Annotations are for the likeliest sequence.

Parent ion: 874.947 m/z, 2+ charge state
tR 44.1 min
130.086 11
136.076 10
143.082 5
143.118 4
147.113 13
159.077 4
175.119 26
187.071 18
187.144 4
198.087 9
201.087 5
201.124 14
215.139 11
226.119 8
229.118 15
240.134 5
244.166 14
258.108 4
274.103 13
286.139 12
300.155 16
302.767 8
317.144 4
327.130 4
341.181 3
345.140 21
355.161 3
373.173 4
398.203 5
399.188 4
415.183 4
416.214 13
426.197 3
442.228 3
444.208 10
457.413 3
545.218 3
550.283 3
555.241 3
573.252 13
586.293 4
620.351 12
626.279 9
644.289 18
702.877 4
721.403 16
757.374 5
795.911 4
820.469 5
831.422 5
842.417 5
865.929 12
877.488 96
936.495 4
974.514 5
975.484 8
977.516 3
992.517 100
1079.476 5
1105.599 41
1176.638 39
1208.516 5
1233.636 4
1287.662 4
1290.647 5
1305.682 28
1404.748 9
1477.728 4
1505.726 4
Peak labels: no assignments
Best hit: unassigned
Measured neutral mass: 1747.879 Da

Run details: Sample conditions: organism: Homo sapiens (ancient); material: dental calculus; extract: demineralized, SP3 protein extraction. Protein cleavage by trypsin. Run on Q Exactive.